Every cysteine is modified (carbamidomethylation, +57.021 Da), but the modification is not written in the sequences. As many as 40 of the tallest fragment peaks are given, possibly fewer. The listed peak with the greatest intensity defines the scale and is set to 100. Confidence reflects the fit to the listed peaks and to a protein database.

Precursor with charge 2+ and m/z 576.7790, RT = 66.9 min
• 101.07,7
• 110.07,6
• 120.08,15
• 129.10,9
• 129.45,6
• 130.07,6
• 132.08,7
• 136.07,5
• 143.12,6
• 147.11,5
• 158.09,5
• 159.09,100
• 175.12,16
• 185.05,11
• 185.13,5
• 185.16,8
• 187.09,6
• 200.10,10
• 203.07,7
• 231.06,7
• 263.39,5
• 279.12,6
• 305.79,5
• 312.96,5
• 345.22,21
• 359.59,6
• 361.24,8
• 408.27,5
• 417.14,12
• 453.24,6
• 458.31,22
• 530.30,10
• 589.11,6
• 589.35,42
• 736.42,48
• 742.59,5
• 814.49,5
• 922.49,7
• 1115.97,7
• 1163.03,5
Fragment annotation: 175.12 -> y1 +R, 345.22 -> y3 +GL, 458.31 -> y4 +L, 589.35 -> y5 +M, 736.42 -> y6 +F, 922.49 -> y7 +W, 231.06 -> b2 +DD, 417.14 -> b3 +W, 158.09 -> y1-17, 453.24 -> y7-17^2, 203.07 -> a2, 279.12 -> internal FM, 120.08 -> Imm-F, 159.09 -> Imm-W
What it could be: {"DDWFMLGLR": "99%"}
Mods: none
Monoisotopic mass: 1151.5434 Da
Precursor mass error: +0.1 ppm
Bonds covered: 6 of 8
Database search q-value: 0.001
Taxon: Homo sapiens
Neutral mass: 1151.543 Da
Stretches of unproven order: G7-L8

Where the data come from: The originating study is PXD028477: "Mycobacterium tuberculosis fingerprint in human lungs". The study's record names Homo sapiens and Mycobacterium tuberculosis H37Rv. Sample details: material: exhaled breath condensate; extract: total protein, trypsin digest. Protein cleavage by trypsin. Instrument | Q Exactive HF-X.